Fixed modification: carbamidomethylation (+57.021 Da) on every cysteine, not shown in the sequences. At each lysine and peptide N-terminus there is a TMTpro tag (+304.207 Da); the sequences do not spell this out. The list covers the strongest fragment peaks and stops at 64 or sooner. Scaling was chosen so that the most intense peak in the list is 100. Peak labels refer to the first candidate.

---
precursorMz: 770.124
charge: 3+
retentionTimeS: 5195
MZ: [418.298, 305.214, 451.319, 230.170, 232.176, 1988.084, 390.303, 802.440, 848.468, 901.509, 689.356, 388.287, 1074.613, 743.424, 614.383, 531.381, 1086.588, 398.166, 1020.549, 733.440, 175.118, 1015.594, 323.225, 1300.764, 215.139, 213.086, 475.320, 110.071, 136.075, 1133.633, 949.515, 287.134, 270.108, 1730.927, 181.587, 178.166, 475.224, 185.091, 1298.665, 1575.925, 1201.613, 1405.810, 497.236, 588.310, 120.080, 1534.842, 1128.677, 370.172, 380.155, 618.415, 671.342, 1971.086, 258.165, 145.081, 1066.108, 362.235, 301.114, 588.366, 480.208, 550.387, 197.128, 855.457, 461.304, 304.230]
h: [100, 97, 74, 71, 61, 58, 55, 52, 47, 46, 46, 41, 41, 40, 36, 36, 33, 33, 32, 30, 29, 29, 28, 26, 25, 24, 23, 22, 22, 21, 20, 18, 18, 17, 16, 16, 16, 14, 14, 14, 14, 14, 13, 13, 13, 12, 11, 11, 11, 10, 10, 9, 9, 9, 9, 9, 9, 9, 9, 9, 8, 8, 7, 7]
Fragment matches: y1 (451.319); y2 (614.383); y3 (743.424); y4^2 (588.366); y8 (1575.925); b1 (418.298); b2 (531.381); b3 (618.415); b4 (733.440); b5 (848.468); b6 (949.515); b7 (1020.549); b8 (1133.633); a1 (390.303); imm. Y (136.075); cleaved tag (305.214)
Possible sequences:
* ILSDDTALKEYK - 99%
PTMs: only the fixed ones
Matched intensity: 38%
Backbone bonds with an ion: 11 of 11
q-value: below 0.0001
Protein match: UV excision repair protein RAD23 homolog B (Rad23b, P54728)
Stretches of unproven order: none

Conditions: Organism of origin: Mus musculus. Sample conditions: material: chondrocytes; extract: total protein (unenriched); fraction: 09. Protease used: trypsin. Mass spectrometer used: Orbitrap Fusion Lumos.